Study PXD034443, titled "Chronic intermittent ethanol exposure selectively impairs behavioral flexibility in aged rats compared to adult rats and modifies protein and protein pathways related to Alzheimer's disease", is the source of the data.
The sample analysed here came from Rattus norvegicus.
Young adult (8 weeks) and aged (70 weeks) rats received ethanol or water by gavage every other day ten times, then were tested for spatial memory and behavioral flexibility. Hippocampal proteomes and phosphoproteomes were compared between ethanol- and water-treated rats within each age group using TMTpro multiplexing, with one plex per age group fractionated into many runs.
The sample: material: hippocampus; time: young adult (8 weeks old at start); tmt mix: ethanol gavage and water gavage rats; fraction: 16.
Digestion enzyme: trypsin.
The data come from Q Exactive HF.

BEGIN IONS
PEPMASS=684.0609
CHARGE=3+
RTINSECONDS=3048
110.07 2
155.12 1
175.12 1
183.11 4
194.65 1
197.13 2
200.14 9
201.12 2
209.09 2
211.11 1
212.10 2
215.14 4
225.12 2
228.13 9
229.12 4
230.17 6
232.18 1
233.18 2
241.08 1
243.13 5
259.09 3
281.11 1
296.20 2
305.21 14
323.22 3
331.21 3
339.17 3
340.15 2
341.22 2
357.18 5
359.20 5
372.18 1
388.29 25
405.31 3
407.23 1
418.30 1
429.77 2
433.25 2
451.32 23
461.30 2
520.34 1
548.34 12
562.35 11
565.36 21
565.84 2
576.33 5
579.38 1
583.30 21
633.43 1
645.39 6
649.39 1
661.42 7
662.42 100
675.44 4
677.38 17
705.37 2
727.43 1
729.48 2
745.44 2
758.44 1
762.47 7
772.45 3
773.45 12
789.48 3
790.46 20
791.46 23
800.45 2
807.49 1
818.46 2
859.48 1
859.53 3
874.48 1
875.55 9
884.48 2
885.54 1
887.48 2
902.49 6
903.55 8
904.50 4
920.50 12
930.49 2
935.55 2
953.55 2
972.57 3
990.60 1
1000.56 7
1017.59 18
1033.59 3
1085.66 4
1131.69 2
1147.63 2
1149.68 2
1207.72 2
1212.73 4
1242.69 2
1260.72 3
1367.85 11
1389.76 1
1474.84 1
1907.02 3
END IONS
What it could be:
#1 LDK(+304.21)ELNIEEPNK(+304.21): secure
Formula: C78[13C]14H154N18[15N]4O29
Explained intensity: 71%
Bonds covered: 10 of 11
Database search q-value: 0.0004
Protein's organism: Rattus norvegicus
Precursor neutral mass: 2049.161 Da
Order not fixed by the main ion series: L1-D2
Matched peaks: int(LN-CO) = 200.14, a2 = 201.12, b2-H2O = 211.11, int(PN) = 212.10, int(EL-CO) = 215.14, int(EL-H2O) = 225.12, int(LN) = 228.13, b2 = 229.12, int(EE-H2O) = 241.08, int(EL) = 243.13, int(EE) = 259.09, intact tag = 305.21, b3++ = 331.21, int(ELN-H2O) = 339.17, int(LNI) = 341.22, int(ELN) = 357.18, int(IEE) = 372.18, y1 = 451.32, y2-NH3 = 548.34, int(K(+304.21)E) = 562.35, y2 = 565.36, b7++ = 565.84, a3 = 633.43, y3-NH3 = 645.39, b3 = 661.42, y3 = 662.42, int(K(+304.21)EL) = 675.44, int(DK(+304.21)E) = 677.38, a4 = 762.47, b4-H2O = 772.45, y4-H2O = 773.45, int(K(+304.21)ELN) = 789.48, b4 = 790.46, y4 = 791.46, a5 = 875.55, b5-H2O = 885.54, y5-H2O = 902.49, b5 = 903.55, y5 = 920.50, b6-NH3 = 1000.56, b6 = 1017.59, y6 = 1033.59, y7 = 1147.63, b8-NH3 = 1242.69, y8 = 1260.72, y9 = 1389.76